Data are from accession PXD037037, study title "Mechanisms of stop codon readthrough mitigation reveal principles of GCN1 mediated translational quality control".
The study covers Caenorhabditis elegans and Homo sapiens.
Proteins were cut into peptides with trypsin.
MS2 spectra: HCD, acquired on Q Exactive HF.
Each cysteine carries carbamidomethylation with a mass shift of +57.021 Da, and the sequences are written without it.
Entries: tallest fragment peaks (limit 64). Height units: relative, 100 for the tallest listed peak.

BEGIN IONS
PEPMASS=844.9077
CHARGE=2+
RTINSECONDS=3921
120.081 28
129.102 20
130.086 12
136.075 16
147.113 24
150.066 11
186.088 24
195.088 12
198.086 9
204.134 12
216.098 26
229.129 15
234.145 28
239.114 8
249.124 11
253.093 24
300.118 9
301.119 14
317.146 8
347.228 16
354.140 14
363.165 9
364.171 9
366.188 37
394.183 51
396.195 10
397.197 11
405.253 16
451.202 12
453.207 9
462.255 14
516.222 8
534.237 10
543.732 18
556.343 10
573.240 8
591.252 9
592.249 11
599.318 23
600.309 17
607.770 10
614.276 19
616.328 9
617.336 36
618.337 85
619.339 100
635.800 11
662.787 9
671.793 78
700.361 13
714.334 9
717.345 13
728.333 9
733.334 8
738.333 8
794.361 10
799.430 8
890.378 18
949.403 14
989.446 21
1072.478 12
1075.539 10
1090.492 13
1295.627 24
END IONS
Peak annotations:
147.113,y1+
234.145,y2+
347.228,y3+
462.255,y4+
599.318,y5+
700.361,y6+
799.430,y7+
1075.539,y9+
1295.627,y11+
186.088,b3+
394.183,b5+
451.202,b6+
890.378,b9+
989.446,b10+
1090.492,b11+
671.793,b13++
728.333,b14++
129.102,y1-H2O+
130.086,y1-NH3+
239.114,b4-H2O+
1072.478,b11-H2O+
662.787,b13-H2O++
366.188,a5+
195.088,internal HG
253.093,internal HD
354.140,internal THD
453.207,internal VTHD
120.081,imm. F
136.075,imm. Y
Proposed peptides:
- GAGAHGYFEVTHDISK - high
Modifications: none | Molecular formula: C75H109N21O24 | Matched intensity: 50%